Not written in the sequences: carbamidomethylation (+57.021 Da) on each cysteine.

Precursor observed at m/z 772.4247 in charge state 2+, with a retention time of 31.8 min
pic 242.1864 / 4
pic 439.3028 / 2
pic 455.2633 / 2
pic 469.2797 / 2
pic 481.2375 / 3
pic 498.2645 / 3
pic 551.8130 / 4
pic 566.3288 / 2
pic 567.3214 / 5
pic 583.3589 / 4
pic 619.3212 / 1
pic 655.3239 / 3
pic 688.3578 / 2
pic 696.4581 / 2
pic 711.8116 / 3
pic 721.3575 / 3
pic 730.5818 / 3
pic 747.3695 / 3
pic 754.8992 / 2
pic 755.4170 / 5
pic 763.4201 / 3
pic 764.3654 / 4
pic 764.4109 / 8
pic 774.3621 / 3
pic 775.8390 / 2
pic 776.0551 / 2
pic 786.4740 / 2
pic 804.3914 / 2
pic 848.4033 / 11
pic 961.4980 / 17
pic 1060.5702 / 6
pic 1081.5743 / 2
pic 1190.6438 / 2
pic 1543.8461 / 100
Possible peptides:
#1 LKNQVITETDLNR 0.90
PTMs: none
Elemental formula: C65H114N20O23
Calculated mass: 1542.8366 Da
Explained intensity: 69%
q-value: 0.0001
Protein match: Outer membrane protein, cobalt-zinc-cadmium efflux system (SAMN05444388_11472, A0A1M5UNJ6)
Residues: 171-183
Taxon: Flavobacterium johnsoniae
Observed mass: 1542.835 Da
Order not fixed by the main ion series: L1-K2, N3-Q4, E8-R13
Labelled peaks: y6 at 747.3695; y7 +T at 848.4033; y8 +I at 961.4980; y9 +V at 1060.5702; b2 +LK at 242.1864; b5 +NQV at 583.3589; b5-NH3 at 566.3288; b8-NH3++ at 455.2633; parent-H2O++ at 763.4201; parent at 1543.8461

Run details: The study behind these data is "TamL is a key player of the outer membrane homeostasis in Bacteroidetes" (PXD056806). Source species: Flavobacterium johnsoniae. Outer membrane or OMV proteins digested by FASP with trypsin; nanoLC (C18 Aurora 25 cm, 60 min gradient) on timsTOF Pro with DDA-PASEF. Sample conditions: medium: CYE medium. Protein cleavage by trypsin. Measured on timsTOF Pro.